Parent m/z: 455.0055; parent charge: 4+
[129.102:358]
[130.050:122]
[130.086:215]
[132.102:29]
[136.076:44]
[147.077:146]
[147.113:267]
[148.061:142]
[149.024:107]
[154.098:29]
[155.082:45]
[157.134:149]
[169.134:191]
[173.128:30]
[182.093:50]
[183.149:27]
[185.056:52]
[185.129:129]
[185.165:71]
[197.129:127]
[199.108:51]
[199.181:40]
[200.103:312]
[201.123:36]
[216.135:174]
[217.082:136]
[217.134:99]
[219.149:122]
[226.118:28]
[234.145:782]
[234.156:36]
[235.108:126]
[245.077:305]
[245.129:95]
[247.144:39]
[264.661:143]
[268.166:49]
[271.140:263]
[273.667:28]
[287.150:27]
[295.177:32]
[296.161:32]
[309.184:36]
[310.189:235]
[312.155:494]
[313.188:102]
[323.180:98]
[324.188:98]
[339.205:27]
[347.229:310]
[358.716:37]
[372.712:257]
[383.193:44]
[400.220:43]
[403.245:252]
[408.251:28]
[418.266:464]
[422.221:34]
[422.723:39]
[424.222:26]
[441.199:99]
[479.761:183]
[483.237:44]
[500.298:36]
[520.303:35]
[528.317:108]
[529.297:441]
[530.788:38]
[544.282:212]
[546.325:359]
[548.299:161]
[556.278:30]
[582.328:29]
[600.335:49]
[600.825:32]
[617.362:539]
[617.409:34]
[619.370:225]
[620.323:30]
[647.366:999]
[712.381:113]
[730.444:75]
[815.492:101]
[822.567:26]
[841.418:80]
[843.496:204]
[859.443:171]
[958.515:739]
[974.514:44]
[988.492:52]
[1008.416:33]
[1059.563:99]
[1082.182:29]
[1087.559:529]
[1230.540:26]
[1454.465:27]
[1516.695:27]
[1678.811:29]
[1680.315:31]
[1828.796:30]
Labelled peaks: {"y1": 147.113, "y2": 234.145, "y3": 347.229, "y4": 418.266, "y5": 546.325, "y5²⁺": 273.667, "y6": 617.362, "y6²⁺": 309.184, "y7": 730.444, "y9": 974.514, "b2": 247.144, "b3": 403.245, "b4": 500.298, "b5": 647.366, "b5²⁺": 324.188, "b6²⁺": 372.712, "b7": 843.496, "b8": 958.515, "b8²⁺": 479.761, "b9": 1087.559, "b9²⁺": 544.282, "b10²⁺": 600.825, "y1-H2O": 129.102, "y1-NH3": 130.086, "y2-H2O": 216.135, "y4-NH3²⁺": 201.123, "y5-H2O": 528.317, "y5-NH3": 529.297, "y5-H2O²⁺": 264.661, "y6-NH3": 600.335, "a2": 219.149, "a5": 619.370, "a7": 815.492, "a9": 1059.563, "internal LA-CO": 157.134, "internal PV-CO": 169.134, "internal LA": 185.129, "internal PV": 197.129, "internal AQ": 200.103, "internal DE-CO": 217.082, "internal PF-CO": 217.134, "internal DE": 245.077, "internal PF": 245.129, "internal AQA": 271.140, "internal PVD": 312.155, "internal LAQ": 313.188, "internal QALS": 400.220, "internal PVDE": 441.199, "internal FRPF": 548.299, "internal PFPVD": 556.278}
Best candidate: VFRPFPVDELAQALSK, 99%
Mods: none | Theoretical neutral mass: 1815.9883 Da | Precursor mass error: +2.5 ppm | Intensity explained: 80% | Neutral mass: 1815.993 Da | Stretches of unproven order: V1-F2

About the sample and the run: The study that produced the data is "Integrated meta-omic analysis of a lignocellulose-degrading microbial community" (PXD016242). Sample conditions: organism: SEM1b microbial consortium (Ruminiclostridium thermocellum, Coprothermobacter proteolyticus, Methanothermobacter thermautotrophicus and others); material: cells from culture; medium: spruce cellulose medium; time: 38 h. Digestion of the proteins employed trypsin. How were the spectra acquired? On Q Exactive, using HCD.